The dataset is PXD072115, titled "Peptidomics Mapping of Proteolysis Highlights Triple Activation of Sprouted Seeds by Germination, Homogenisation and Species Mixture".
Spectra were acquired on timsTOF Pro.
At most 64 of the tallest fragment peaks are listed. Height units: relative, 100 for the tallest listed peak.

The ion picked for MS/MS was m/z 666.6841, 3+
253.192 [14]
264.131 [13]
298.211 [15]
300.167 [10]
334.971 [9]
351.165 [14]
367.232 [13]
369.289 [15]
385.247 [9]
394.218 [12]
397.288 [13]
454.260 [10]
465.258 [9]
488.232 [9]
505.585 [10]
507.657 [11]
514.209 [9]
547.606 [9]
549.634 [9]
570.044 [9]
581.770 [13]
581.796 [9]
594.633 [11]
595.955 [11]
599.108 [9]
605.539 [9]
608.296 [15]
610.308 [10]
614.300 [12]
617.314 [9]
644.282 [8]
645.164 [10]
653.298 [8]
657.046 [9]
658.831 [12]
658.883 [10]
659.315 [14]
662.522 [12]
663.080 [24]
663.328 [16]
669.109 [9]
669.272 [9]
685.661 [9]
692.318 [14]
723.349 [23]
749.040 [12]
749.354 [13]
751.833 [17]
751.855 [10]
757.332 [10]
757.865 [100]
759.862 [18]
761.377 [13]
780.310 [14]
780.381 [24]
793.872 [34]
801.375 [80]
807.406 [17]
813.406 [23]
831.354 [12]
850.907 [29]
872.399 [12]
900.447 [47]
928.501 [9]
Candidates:
#1 VVVVSPTTTEINQSMQHK (prob. 90%)
PTMs: none
Chemical formula: C85H144N24O29S
Precursor error: +2.6 ppm
Bond coverage: 6 of 17
Taxon: Cicer arietinum
Precursor neutral mass: 1997.030 Da
Order not fixed by the main ion series: P6-T8, T9-I11, N12-K18
Assigned peaks: 872.40 (y7), 608.30 (y10^2), 757.87 (y13^2), 801.38 (y14^2), 850.91 (y15^2), 900.45 (y16^2), 298.21 (b3), 397.29 (b4), 394.22 (y3-18), 749.35 (y13-17^2)